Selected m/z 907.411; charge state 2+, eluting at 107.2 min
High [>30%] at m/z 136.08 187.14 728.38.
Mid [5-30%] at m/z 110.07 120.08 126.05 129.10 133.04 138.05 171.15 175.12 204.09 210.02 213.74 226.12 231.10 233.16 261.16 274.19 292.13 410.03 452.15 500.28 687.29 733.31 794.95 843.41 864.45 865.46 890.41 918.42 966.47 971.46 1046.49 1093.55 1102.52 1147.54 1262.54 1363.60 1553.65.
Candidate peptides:
1. FLYQC[+57.0215]MQDPMPEVR (near certain)
Formula: C79H120N20O23S3
Share of listed intensity explained: 54%
Backbone bonds with an ion: 9 of 13
Order not shown by the fragments: F1-L2, Y3-Q4, P9-M10, P11-E12
Peak labels: y(1) (175.12); y(2) (274.19); y(4) (500.28); y(6) (728.38); y(7) (843.41); y(8) (971.46); y(9) (1102.52); y(10) (1262.54); y(12) (1553.65); b(2) (261.16); y(11)-NH3²⁺ (687.29); a(2) (233.16); int(YQ) (292.13); imm. F (120.08); imm. C(cam) (133.04); imm. Y (136.08)

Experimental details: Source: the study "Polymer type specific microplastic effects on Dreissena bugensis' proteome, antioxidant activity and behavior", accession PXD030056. Derived from Dreissena rostriformis bugensis. Sample details: material: digestive gland. The peptides result from digestion with trypsin. Instrument | Q Exactive HF-X.